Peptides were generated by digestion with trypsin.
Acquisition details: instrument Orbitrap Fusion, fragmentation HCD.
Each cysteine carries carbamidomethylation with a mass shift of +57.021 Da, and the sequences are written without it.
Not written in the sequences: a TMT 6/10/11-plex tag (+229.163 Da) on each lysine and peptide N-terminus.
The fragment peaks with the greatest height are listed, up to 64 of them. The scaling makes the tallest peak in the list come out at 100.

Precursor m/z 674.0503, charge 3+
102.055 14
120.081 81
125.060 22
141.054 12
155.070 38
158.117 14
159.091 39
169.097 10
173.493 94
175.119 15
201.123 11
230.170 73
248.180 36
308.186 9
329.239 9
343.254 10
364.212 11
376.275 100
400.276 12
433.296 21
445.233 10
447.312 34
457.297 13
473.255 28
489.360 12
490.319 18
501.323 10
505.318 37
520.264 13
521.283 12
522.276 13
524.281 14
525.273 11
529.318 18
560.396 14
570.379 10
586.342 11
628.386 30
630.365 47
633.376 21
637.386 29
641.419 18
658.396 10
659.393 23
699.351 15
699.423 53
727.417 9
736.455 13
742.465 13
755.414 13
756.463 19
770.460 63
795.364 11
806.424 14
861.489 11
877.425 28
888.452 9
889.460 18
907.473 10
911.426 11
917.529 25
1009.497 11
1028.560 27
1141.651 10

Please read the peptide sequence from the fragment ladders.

The precursor at m/z 674.0503 with charge 3+ has a neutral mass of 2019.129 Da.

From the C-terminus, the y series, with water plus one proton (19.018) as its origin:
y1 376.275: +357.257 = K(+229.16)
y2 505.318: +129.043 = E
y3 633.376: +128.058 = Q
y5 861.489: +228.113 = a gap (could be D + L/I, or E + V, or M + P, in either order)
Mass difference, last y ion to MH+: 1158.65 = residues left unassigned

b ladder, read from the N-terminal end, beginning with a proton (1.007):
b1 329.239: +328.232 = V with the terminal +229.16
b2 457.297: +128.058 = Q
b3 570.379: +113.082 = L/I
b4 641.419: +71.040 = A
b5 770.460: +129.041 = E
b6 917.529: +147.069 = F

b 917.529 plus y 861.489 differs from the neutral mass plus two protons by 242.13 = a gap (could be E + L/I, in either order)

That gives VQLAEF[242.13 Da][228.113 Da]QEK; these steps do not settle the rest. Any L could be I.

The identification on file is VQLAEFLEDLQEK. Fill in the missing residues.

242.13 = LE (calculated 242.127)
228.113 = DL (calculated 228.111)
The whole peptide comes to 2019.129 Da, against 2019.129 measured.

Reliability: high, 99%
Matched peaks: 102.055 = immonium E | 120.081 = immonium F | 230.170 = tag ion | 308.186 = y3-H2O^2 | 329.239 = b1 | 376.275 = y1 | 457.297 = b2 | 505.318 = y2 | 570.379 = b3 | 633.376 = y3 | 641.419 = b4 | 742.465 = a5 | 770.460 = b5 | 861.489 = y5 | 917.529 = b6 | 1141.651 = b8-H2O